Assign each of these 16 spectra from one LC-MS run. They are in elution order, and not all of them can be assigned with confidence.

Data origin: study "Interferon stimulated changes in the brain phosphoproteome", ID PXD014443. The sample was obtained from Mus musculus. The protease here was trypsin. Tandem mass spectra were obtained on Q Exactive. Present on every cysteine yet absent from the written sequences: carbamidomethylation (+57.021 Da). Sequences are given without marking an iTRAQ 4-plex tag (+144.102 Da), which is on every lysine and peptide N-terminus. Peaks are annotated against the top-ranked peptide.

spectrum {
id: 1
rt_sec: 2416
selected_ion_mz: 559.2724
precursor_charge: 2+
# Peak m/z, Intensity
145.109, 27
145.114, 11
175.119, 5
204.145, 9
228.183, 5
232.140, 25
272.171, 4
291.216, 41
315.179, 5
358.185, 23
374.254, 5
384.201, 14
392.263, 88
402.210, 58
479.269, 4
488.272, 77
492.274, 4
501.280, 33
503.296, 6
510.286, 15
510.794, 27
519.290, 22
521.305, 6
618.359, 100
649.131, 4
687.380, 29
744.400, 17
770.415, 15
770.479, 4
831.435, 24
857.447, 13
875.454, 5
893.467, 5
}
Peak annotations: {"145.109": "intact tag", "204.145": "a1", "232.140": "b1", "291.216": "y1", "315.179": "b2-H2O", "374.254": "y2-H2O", "392.263": "y2", "402.210": "b3-H3PO4", "503.296": "y3-H2O", "510.286": "precursor-H3PO4^2", "521.305": "y3", "618.359": "y4", "687.380": "y5-H3PO4"}
Top candidate: STS(+79.97)PETK (prob. 0.90); or ST(+79.97)SPETK (prob. 0.05)
The peaks do not settle the modification site.
Monoisotopic mass: 1116.5308 Da | Matched intensity: 57%

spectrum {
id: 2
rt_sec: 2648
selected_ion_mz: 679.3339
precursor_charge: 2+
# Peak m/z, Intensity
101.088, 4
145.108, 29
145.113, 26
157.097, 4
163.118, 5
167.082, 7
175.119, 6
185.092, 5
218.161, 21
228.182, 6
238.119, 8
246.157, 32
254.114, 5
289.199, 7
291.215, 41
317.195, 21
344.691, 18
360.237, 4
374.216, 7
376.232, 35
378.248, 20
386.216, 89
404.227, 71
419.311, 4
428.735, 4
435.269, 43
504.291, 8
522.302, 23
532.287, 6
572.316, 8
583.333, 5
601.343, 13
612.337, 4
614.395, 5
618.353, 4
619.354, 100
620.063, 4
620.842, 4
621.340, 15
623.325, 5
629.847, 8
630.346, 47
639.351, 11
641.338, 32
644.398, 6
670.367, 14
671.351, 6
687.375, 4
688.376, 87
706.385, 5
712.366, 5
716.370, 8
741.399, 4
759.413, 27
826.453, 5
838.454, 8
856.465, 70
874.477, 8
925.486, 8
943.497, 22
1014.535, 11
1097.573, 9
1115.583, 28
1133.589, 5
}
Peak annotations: {"145.108": "intact tag", "157.097": "internal SP-CO", "167.082": "internal SP-H2O", "185.092": "internal SP", "218.161": "a1", "246.157": "b1", "289.199": "a2", "291.215": "y1", "317.195": "b2", "344.691": "y6-H3PO4^2", "360.237": "y2-H2O", "376.232": "a3", "378.248": "y2", "386.216": "b3-H2O", "404.227": "b3", "428.735": "y8-H3PO4^2", "435.269": "y3", "504.291": "y4-H2O", "522.302": "y4", "572.316": "b5", "601.343": "y5-H2O", "619.354": "y5", "630.346": "precursor-H3PO4^2", "641.338": "b6-H3PO4", "688.376": "y6-H3PO4", "759.413": "y7-H3PO4", "856.465": "y8-H3PO4", "943.497": "y9-H3PO4", "1014.535": "y10-H3PO4"}
Top candidate: TASPAS(+79.97)PSGSK (prob. 0.99)
Monoisotopic mass: 1356.6530 Da | Matched intensity: 77%

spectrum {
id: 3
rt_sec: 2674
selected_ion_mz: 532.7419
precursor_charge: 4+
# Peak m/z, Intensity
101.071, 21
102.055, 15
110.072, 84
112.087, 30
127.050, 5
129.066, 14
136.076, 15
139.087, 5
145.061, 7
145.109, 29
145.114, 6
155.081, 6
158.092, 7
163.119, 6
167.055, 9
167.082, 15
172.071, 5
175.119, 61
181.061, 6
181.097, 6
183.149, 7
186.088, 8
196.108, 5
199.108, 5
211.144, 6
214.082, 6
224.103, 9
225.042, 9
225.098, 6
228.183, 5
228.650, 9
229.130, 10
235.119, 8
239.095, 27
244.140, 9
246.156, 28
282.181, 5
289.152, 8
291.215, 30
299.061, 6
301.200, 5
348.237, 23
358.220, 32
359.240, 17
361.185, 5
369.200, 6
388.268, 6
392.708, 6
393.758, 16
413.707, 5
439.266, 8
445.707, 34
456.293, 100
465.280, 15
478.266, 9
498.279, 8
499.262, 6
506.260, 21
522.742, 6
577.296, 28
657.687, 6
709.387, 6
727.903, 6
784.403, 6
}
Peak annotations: {"101.071": "Imm-Q", "110.072": "Imm-H", "112.087": "Imm-R-NH3", "127.050": "internal GS-H2O", "145.061": "internal GS", "145.109": "intact tag", "155.081": "internal PG", "158.092": "y1-NH3", "172.071": "internal GGG", "175.119": "y1", "183.149": "internal PL-CO", "186.088": "internal GQ", "211.144": "internal PL", "228.650": "y4^2", "229.130": "y2-NH3", "246.156": "y2", "282.181": "internal PLA", "289.152": "b4^2", "359.240": "y3", "369.200": "b2", "439.266": "y4-NH3", "445.707": "b7-H3PO4^2", "456.293": "y4", "478.266": "a3", "506.260": "b3", "522.742": "b9-H3PO4^2", "577.296": "b4"}
Top candidate: SHHAPM(+15.99)S(+79.97)PGSSGGGGQPLAR (prob. 0.90)
Monoisotopic mass: 2126.9439 Da | Matched intensity: 60%

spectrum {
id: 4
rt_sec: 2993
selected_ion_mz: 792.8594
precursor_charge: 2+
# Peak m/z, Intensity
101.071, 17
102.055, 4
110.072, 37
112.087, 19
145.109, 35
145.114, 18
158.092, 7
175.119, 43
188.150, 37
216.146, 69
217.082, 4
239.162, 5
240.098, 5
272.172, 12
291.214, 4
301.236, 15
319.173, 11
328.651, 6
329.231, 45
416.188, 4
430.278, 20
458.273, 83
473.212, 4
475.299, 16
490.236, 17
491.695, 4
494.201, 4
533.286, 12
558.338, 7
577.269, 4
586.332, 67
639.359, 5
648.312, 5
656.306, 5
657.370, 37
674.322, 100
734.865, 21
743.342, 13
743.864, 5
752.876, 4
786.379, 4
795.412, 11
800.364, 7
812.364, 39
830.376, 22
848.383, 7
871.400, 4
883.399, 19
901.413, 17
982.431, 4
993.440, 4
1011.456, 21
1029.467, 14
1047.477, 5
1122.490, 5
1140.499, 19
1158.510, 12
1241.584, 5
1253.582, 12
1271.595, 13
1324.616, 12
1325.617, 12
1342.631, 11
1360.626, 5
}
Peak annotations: {"101.071": "Imm-Q", "102.055": "Imm-E", "112.087": "Imm-R-NH3", "145.109": "intact tag", "158.092": "y1-NH3", "175.119": "y1", "188.150": "a1", "216.146": "b1", "301.236": "a2", "319.173": "y3", "329.231": "b2", "416.188": "y4-NH3", "430.278": "a3", "458.273": "b3", "473.212": "y5-NH3", "490.236": "y5", "558.338": "a4", "577.269": "y6", "586.332": "b4", "639.359": "b5-H2O", "656.306": "y7-H2O", "657.370": "b5", "674.322": "y7", "743.342": "y8-H3PO4", "830.376": "y9-H3PO4", "901.413": "y10-H3PO4", "1029.467": "y11-H3PO4", "1158.510": "y12-H3PO4", "1271.595": "y13-H3PO4"}
Top candidate: ALEQASS(+79.97)PSGNGSR (prob. 0.98)
Monoisotopic mass: 1583.7063 Da | Matched intensity: 67%

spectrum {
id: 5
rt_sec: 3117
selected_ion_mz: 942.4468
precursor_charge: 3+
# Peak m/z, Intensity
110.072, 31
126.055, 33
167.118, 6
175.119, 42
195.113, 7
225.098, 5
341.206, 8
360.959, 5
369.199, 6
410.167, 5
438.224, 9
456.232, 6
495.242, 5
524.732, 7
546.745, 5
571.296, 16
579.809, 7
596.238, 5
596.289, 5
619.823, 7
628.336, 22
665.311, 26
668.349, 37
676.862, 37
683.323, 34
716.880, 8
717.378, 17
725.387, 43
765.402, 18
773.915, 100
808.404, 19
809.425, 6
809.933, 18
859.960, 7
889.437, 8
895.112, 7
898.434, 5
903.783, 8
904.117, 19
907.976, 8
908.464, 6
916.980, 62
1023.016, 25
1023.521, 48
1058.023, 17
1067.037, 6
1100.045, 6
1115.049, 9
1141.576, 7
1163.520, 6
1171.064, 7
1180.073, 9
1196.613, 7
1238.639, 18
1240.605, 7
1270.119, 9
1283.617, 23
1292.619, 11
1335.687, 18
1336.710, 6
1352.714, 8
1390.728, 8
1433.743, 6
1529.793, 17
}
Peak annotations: {"110.072": "Imm-H", "167.118": "internal PP-CO", "175.119": "y1", "195.113": "internal PP", "225.098": "internal HS", "341.206": "a2", "369.199": "b2", "438.224": "b3-H2O", "456.232": "b3", "495.242": "b4-H2O", "571.296": "y10-NH3^2", "579.809": "y10^2", "596.289": "b5-H2O", "619.823": "y11-NH3^2", "628.336": "y11^2", "668.349": "y12-NH3^2", "676.862": "y12^2", "683.323": "b6-H3PO4", "716.880": "y13-NH3^2", "725.387": "y13^2", "765.402": "y14-NH3^2", "773.915": "y14^2", "808.404": "y7", "809.425": "y15^2", "859.960": "y16^2", "907.976": "y17-H2O^2", "908.464": "y17-NH3^2", "916.980": "y17^2", "1023.016": "y19^2", "1023.521": "y19^2 13C", "1141.576": "y10-NH3", "1180.073": "y23-H3PO4^2", "1238.639": "y11-NH3", "1335.687": "y12-NH3", "1352.714": "y12", "1529.793": "y14-NH3"}
Top candidate: SHSGTS(+79.97)PDNTAPPPPPPRPQPSHSR (prob. 0.90); or SHSGT(+79.97)SPDNTAPPPPPPRPQPSHSR (prob. 0.10)
The peaks do not settle the modification site.
Monoisotopic mass: 2824.3164 Da | Matched intensity: 71%

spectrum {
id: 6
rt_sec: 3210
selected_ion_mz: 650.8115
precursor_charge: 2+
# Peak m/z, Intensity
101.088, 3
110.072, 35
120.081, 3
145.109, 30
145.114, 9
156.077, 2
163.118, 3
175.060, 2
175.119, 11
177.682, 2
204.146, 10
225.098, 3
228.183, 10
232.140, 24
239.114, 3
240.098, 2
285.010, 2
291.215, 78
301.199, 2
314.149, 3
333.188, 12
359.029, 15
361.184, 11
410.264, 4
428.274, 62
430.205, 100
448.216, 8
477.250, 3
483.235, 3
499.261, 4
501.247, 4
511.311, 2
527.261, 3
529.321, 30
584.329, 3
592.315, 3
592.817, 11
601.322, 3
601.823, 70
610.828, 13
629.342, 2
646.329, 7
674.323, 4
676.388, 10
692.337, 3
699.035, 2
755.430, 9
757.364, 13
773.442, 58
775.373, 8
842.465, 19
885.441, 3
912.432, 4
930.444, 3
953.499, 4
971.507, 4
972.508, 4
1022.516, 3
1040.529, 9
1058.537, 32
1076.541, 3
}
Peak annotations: {"110.072": "Imm-H", "120.081": "Imm-F", "145.109": "intact tag", "204.146": "a1", "232.140": "b1", "239.114": "internal TH", "291.215": "y1", "333.188": "a2", "361.184": "b2", "410.264": "y2-H2O", "428.274": "y2", "430.205": "b3-H3PO4", "483.235": "internal PFTH", "511.311": "y3-H2O", "527.261": "b4-H3PO4", "529.321": "y3", "601.823": "precursor-H3PO4^2", "674.323": "b5-H3PO4", "676.388": "y4", "755.430": "y5-H2O", "773.442": "y5", "775.373": "b6-H3PO4", "842.465": "y6-H3PO4", "912.432": "b7-H3PO4", "971.507": "y7-H3PO4", "972.508": "y7-H3PO4 13C"}
Top candidate: SES(+79.97)PFTHK (prob. 0.99)
Monoisotopic mass: 1299.6104 Da | Matched intensity: 74%

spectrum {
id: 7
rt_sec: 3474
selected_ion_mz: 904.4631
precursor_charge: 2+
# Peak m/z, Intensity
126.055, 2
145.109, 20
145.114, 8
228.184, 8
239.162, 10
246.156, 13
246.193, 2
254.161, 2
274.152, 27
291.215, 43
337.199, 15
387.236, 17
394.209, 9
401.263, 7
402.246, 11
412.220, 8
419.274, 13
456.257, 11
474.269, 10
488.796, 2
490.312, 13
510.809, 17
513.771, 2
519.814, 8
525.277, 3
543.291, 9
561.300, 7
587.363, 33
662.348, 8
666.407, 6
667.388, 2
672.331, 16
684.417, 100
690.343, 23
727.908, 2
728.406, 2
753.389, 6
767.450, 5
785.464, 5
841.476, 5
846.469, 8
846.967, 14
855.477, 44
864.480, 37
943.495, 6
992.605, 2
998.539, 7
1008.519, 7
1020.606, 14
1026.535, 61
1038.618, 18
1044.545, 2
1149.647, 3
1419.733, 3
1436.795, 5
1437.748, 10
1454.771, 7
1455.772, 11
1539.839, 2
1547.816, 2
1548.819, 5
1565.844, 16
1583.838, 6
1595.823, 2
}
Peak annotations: {"145.109": "intact tag", "246.156": "a1", "254.161": "internal PR", "274.152": "b1", "291.215": "y1", "387.236": "b2", "394.209": "internal PPAQ", "401.263": "y2-H2O", "402.246": "y2-NH3", "419.274": "y2", "456.257": "b3-H2O", "474.269": "b3", "490.312": "y3", "510.809": "y8-H3PO4^2", "513.771": "b8-H3PO4^2", "543.291": "b4-H2O", "561.300": "b4", "587.363": "y4", "662.348": "a5", "667.388": "y5-NH3", "672.331": "b5-H2O", "684.417": "y5", "690.343": "b5", "767.450": "y6-H3PO4", "855.477": "precursor-H3PO4^2", "943.495": "b7", "1020.606": "y8-H3PO4", "1026.535": "b8-H3PO4", "1149.647": "y9-H3PO4", "1419.733": "b12-H3PO4", "1436.795": "y12-H3PO4"}
Top candidate: ELSSEPRT(+79.97)PPAQK (prob. 0.99)
Monoisotopic mass: 1806.9121 Da | Matched intensity: 69%

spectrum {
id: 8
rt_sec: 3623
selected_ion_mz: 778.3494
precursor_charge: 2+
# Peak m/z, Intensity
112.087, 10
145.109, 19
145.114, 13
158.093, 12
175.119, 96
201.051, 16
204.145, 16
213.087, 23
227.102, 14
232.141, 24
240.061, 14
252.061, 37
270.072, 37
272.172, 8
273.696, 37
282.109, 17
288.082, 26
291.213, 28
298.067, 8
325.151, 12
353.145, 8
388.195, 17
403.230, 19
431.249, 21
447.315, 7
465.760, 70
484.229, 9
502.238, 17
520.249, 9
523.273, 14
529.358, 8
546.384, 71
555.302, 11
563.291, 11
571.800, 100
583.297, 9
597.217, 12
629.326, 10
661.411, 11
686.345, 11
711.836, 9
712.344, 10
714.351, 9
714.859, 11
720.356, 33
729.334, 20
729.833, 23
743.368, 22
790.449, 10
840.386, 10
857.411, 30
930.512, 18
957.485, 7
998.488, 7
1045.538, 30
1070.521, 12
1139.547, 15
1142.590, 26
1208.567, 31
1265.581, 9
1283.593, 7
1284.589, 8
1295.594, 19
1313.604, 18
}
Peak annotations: {"112.087": "Imm-R-NH3", "145.109": "intact tag", "158.093": "y1-NH3", "175.119": "y1", "204.145": "a1", "232.141": "b1", "388.195": "b3-H3PO4", "403.230": "y3", "502.238": "b4-H3PO4", "629.326": "y5", "686.345": "y6", "743.368": "y7", "840.386": "y8-NH3", "857.411": "y8", "1070.521": "y10", "1139.547": "y11-H3PO4", "1283.593": "b12-H3PO4", "1284.589": "b12-H3PO4 13C"}
Top candidate: SSS(+79.97)NVNGGPELDR (prob. 0.90); or SS(+79.97)SNVNGGPELDR (prob. 0.05)
The peaks do not settle the modification site.
Monoisotopic mass: 1554.6797 Da | Matched intensity: 27%

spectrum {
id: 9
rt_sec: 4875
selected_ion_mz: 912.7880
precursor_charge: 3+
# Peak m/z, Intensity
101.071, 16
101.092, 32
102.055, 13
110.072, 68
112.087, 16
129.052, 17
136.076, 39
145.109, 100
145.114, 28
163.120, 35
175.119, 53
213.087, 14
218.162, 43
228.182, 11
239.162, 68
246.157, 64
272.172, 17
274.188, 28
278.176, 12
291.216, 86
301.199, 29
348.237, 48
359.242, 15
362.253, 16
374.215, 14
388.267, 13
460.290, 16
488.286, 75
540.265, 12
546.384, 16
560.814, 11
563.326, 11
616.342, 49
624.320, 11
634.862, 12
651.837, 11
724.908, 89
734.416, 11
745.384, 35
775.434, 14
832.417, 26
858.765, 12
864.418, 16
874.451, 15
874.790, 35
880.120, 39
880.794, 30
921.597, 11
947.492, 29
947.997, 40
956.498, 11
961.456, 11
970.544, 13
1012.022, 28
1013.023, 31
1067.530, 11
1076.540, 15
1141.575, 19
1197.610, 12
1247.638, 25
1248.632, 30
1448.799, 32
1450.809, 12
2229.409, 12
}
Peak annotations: {"101.071": "Imm-Q", "102.055": "Imm-E", "112.087": "Imm-R-NH3", "145.109": "intact tag", "218.162": "a1", "246.157": "b1", "274.188": "y1-NH3", "291.216": "y1", "348.237": "y2", "359.242": "b2", "460.290": "a3", "488.286": "b3", "563.326": "y4", "616.342": "b4", "724.908": "y13-H3PO4^2", "745.384": "b5", "775.434": "y14-H3PO4^2", "832.417": "b6", "880.120": "precursor-H3PO4^3", "961.456": "b7", "970.544": "y8-H3PO4", "1012.022": "y18-H3PO4^2", "1448.799": "y13-H3PO4"}
Top candidate: TLEQESEQTPGPARPQS(+79.97)LSQGK (prob. 0.85); or TLEQESEQTPGPARPQSLS(+79.97)QGK (prob. 0.10)
The peaks do not settle the modification site.
Monoisotopic mass: 2735.3371 Da | Matched intensity: 49%

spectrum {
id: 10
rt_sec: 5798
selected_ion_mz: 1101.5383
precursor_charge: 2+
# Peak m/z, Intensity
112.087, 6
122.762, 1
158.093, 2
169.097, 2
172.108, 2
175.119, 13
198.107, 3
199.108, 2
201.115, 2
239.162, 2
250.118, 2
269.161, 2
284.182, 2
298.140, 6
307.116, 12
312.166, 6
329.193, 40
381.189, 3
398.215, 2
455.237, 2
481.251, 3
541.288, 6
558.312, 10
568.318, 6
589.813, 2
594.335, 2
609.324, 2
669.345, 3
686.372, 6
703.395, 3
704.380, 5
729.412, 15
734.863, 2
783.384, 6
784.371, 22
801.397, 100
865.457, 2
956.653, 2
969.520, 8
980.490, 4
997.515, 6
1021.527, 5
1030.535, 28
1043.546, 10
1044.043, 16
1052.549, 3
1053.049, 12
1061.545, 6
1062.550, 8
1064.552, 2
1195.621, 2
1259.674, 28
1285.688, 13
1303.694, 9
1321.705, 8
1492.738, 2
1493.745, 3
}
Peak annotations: {"112.087": "Imm-R-NH3", "158.093": "y1-NH3", "169.097": "internal PA", "175.119": "y1", "199.108": "internal PT", "298.140": "internal PAE", "312.166": "y3-NH3", "329.193": "y3", "398.215": "y4-H3PO4", "541.288": "b4-NH3", "558.312": "b4", "609.324": "internal PTPAEL", "669.345": "b5-NH3", "686.372": "b5", "783.384": "b6-H2O", "784.371": "b6-NH3", "801.397": "b6", "969.520": "a8", "980.490": "b8-NH3", "997.515": "b8", "1052.549": "precursor-H3PO4^2", "1195.621": "b10", "1303.694": "y13-H3PO4"}
Top candidate: RAGEQDPVPTPAELTS(+79.97)PGR (prob. 0.98)
Monoisotopic mass: 2201.0600 Da | Matched intensity: 55%

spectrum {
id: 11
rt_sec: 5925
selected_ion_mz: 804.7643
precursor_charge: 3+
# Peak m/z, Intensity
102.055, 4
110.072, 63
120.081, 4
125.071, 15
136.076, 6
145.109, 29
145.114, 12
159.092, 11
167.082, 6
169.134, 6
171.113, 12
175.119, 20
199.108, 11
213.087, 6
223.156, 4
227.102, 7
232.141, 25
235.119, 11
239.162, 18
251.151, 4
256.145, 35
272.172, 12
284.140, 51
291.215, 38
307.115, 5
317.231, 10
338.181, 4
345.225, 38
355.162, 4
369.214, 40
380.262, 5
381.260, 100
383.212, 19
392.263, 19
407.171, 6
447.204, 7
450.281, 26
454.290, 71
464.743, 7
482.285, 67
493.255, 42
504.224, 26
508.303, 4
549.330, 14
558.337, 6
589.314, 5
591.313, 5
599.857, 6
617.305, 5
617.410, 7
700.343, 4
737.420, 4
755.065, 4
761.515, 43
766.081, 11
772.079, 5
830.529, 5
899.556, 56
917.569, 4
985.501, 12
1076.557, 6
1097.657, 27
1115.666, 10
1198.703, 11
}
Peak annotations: {"110.072": "Imm-H", "136.076": "Imm-Y", "145.109": "intact tag", "159.092": "Imm-W", "171.113": "internal GI", "199.108": "internal TP", "223.156": "internal LH-CO", "232.141": "b1", "235.119": "internal HP", "251.151": "internal LH", "256.145": "internal PW-CO", "284.140": "internal PW", "291.215": "y1", "317.231": "a2", "345.225": "b2", "369.214": "internal GITP", "381.260": "y4^2", "383.212": "b5^2", "392.263": "y2", "407.171": "internal WYG", "447.204": "internal PWY", "454.290": "a3", "464.743": "b6^2", "482.285": "b3", "493.255": "b7^2", "504.224": "internal PWYG", "558.337": "y8-H3PO4^2", "591.313": "b9-H2O^2", "617.305": "internal PWYGI", "761.515": "y4", "830.529": "y5-H3PO4", "917.569": "y6-H3PO4", "985.501": "b7", "1115.666": "y8-H3PO4"}
Top candidate: SLHPWYGITPTSS(+79.97)PKTK (prob. 0.98)
Monoisotopic mass: 2411.2616 Da | Matched intensity: 73%

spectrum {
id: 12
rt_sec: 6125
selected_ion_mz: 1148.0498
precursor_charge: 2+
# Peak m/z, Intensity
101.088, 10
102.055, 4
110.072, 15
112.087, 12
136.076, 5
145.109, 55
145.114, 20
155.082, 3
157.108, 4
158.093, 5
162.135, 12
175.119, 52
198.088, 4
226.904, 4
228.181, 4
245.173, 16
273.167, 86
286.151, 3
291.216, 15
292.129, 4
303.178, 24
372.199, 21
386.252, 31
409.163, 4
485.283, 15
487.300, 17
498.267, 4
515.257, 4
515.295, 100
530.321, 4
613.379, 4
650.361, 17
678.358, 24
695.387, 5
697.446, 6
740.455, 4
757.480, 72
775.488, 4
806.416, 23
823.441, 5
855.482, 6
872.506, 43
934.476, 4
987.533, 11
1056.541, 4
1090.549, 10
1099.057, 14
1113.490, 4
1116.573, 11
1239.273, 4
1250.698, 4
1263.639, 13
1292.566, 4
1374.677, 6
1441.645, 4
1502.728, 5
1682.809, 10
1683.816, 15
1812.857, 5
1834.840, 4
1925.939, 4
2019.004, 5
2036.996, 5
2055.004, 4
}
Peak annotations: {"102.055": "Imm-E", "112.087": "Imm-R-NH3", "136.076": "Imm-Y", "145.109": "intact tag", "157.108": "y1-H2O", "158.093": "y1-NH3", "175.119": "y1", "245.173": "a1", "273.167": "b1", "286.151": "y2-NH3", "292.129": "internal YQ", "303.178": "y2", "372.199": "y3-H3PO4", "386.252": "b2", "485.283": "y4-H3PO4", "487.300": "a3", "498.267": "b3-NH3", "515.295": "b3", "650.361": "a4", "678.358": "b4", "757.480": "y5-H3PO4", "806.416": "b5", "872.506": "y6-H3PO4", "934.476": "b6", "987.533": "y7-H3PO4", "1099.057": "precursor-H3PO4^2", "1116.573": "y8-H3PO4", "1263.639": "y9-H3PO4"}
Top candidate: QLEYQQFEDDKLS(+79.97)QR (prob. 0.99)
Monoisotopic mass: 2294.0824 Da | Matched intensity: 75%

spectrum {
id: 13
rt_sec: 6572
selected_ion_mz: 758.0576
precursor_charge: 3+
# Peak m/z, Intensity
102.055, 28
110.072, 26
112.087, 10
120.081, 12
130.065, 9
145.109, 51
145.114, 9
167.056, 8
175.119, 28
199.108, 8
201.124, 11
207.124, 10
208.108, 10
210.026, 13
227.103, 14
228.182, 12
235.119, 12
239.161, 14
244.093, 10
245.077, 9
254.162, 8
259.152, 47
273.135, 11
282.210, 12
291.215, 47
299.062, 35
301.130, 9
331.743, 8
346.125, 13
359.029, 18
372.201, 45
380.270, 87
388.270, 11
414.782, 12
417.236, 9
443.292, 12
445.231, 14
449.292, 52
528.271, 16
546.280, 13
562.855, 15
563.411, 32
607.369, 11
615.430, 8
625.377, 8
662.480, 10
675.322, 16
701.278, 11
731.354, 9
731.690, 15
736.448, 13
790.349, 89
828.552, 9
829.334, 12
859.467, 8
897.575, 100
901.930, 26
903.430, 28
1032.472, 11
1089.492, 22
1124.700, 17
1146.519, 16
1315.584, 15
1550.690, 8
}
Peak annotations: {"102.055": "Imm-E", "145.109": "intact tag", "244.093": "internal EGG", "259.152": "b1", "282.210": "y2^2", "291.215": "y1", "331.743": "y3^2", "346.125": "internal TED", "380.270": "y4^2", "414.782": "y5-H3PO4^2", "417.236": "a2", "445.231": "b2", "528.271": "b3-H2O", "546.280": "b3", "563.411": "y2", "662.480": "y3", "675.322": "b4", "790.349": "b5", "828.552": "y5-H3PO4", "903.430": "b6", "1032.472": "b7", "1089.492": "b8", "1146.519": "b9"}
Top candidate: NWTEDIEGGISS(+79.97)PVKK (prob. 0.98)
Monoisotopic mass: 2271.1513 Da | Matched intensity: 47%

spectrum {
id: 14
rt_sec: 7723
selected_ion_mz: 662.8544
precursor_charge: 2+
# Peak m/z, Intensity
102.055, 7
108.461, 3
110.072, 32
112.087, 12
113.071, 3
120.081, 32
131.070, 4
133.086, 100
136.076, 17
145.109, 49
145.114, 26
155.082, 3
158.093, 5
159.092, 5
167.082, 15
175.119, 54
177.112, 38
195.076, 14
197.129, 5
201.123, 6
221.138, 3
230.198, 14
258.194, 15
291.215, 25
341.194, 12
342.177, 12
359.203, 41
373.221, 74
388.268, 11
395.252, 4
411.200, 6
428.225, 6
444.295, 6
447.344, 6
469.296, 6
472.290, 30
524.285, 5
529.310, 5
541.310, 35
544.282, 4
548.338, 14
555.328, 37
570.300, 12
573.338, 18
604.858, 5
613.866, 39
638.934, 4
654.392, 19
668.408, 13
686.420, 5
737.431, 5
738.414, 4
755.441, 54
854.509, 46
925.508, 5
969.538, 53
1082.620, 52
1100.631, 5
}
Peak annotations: {"112.087": "Imm-R-NH3", "145.109": "intact tag", "158.093": "y1-NH3", "175.119": "y1", "201.123": "internal VT", "230.198": "a1", "258.194": "b1", "341.194": "y3-H2O", "342.177": "y3-NH3", "359.203": "y3", "373.221": "b2", "428.225": "y4-H3PO4", "444.295": "a3", "472.290": "b3", "541.310": "y5-H3PO4", "555.328": "b4-H2O", "573.338": "b4", "613.866": "precursor-H3PO4^2", "654.392": "y6-H3PO4", "668.408": "b5-H2O", "686.420": "b5", "755.441": "y7-H3PO4", "854.509": "y8-H3PO4", "969.538": "y9-H3PO4"}
Top candidate: LDVTILS(+79.97)PSR (prob. 0.99)
Monoisotopic mass: 1323.6921 Da | Matched intensity: 57%

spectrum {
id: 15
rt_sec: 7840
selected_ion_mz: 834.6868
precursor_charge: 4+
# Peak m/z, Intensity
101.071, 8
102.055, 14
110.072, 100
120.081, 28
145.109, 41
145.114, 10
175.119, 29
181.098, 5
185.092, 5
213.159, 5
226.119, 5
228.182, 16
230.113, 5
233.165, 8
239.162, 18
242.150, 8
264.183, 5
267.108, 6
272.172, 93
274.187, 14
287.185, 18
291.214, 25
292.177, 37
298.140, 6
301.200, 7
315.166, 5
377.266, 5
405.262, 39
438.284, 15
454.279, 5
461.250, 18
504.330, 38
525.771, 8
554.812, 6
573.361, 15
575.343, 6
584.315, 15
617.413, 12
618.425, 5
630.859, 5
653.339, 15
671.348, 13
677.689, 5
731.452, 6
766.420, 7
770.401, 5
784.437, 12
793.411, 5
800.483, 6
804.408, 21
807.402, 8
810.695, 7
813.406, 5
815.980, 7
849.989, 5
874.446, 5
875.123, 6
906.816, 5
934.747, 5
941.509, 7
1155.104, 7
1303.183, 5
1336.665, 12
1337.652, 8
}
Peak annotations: {"101.071": "Imm-Q", "102.055": "Imm-E", "120.081": "Imm-F", "145.109": "intact tag", "175.119": "y1", "264.183": "a1", "272.172": "y2", "292.177": "b1", "315.166": "internal LNS", "377.266": "a2", "405.262": "b2", "454.279": "y4-H3PO4", "504.330": "b3", "554.812": "y10-H3PO4^2", "617.413": "b4", "731.452": "b5", "800.483": "b6-H2O", "804.408": "y15-H3PO4^2", "815.980": "b12^2"}
Top candidate: FIVLNSLNQNAKPEGSEQAELGRLS(+79.97)PR (prob. 0.90)
Monoisotopic mass: 3334.7278 Da | Matched intensity: 45%

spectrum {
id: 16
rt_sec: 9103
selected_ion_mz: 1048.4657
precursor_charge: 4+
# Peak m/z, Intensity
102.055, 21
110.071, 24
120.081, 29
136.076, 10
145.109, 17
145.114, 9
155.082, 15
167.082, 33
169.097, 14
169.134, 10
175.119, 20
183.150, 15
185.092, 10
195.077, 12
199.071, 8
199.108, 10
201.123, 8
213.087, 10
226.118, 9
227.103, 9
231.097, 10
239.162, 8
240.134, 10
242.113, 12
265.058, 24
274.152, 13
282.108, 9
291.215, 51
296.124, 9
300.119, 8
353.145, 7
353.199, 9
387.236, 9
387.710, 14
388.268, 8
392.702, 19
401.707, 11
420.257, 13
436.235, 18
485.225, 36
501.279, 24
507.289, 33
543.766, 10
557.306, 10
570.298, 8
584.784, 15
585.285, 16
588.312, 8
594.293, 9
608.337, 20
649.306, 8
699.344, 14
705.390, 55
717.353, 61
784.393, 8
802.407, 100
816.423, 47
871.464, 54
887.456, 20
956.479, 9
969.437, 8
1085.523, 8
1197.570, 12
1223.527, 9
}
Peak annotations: {"102.055": "Imm-E", "120.081": "Imm-F", "145.109": "intact tag", "169.097": "internal AP", "199.108": "internal PT", "201.123": "internal TV", "213.087": "internal ET-H2O", "226.118": "internal PQ", "231.097": "internal ET", "265.058": "internal PS(+79.97)", "274.152": "b1", "291.215": "y1", "353.199": "y5^2", "387.236": "b2", "387.710": "y6-H3PO4^2", "420.257": "y2", "436.235": "y7-H3PO4^2", "485.225": "y7^2", "501.279": "b3", "507.289": "y3", "570.298": "b4-H2O", "588.312": "b4", "608.337": "y4", "699.344": "b5-H2O", "705.390": "y5", "717.353": "b5", "816.423": "b6", "871.464": "y7-H3PO4", "887.456": "b7", "956.479": "b8-H3PO4", "969.437": "y7", "1085.523": "b9-H3PO4"}
Top candidate: ELNSEVAS(+79.97)ETESTVDSEFSRPQFEDLAPS(+79.97)PTSEK (prob. 0.30); or ELNSEVASETES(+79.97)TVDSEFSRPQFEDLAPS(+79.97)PTSEK (prob. 0.15); or ELNSEVASETESTVDS(+79.97)EFSRPQFEDLAPS(+79.97)PTSEK (prob. 0.15); or ELNSEVASETESTVDSEFS(+79.97)RPQFEDLAPS(+79.97)PTSEK (prob. 0.15)
The peaks do not settle the modification site.